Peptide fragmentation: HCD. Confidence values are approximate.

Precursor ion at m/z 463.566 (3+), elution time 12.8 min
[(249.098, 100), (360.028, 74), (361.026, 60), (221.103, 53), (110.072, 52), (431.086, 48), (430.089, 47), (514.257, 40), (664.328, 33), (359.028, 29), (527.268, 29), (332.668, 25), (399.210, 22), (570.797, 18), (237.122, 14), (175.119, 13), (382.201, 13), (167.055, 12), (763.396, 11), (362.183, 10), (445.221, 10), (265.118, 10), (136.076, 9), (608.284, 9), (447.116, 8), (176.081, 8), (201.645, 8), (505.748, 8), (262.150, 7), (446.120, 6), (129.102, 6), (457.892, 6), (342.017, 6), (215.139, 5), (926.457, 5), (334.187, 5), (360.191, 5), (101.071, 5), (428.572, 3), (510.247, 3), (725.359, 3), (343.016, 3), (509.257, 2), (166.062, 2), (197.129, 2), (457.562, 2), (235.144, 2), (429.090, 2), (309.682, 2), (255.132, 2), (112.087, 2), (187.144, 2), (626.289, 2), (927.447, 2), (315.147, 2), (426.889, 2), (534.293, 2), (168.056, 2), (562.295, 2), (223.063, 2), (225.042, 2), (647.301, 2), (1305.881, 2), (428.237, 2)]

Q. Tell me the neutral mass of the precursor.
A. 1387.676 Da, the result of (m/z minus 1.00728) times 3.

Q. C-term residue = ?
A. Arginine [R].

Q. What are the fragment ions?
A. 249.098 b2, 221.103 a2, 110.072 H immonium, 514.257 y8++, 664.328 y5, 527.268 y4, 332.668 y5++, 399.210 y3, 570.797 y9++, 237.122 int. TY-CO, 175.119 y1, 382.201 y6++, 763.396 y6, 362.183 b3, 445.221 b4-H2O, 265.118 int. TY, 136.076 Y immonium, 608.284 b5-H2O, 505.748 y8-NH3++, 262.150 y2, 457.892 parent-NH3+++, 215.139 int. IT, 926.457 y7, 334.187 a3, 101.071 Q immonium, 725.359 b6, 509.257 y4-H2O, 197.129 int. IT-H2O, 457.562 parent-H2O+++, 255.132 y4-H2O++, 112.087 R-NH3 immonium, 187.144 int. IT-CO, 626.289 b5, 647.301 y5-NH3

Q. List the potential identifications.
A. [Gln->pyro-Glu]-QHITYVHQHSR - 99%

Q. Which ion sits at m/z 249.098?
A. That's b2 at m/z 249.098, in other words the first 2 residues (QH), charge 1+.

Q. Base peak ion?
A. The signal at m/z 249.098 corresponds to b2, namely the first 2 residues (QH), charge 1+.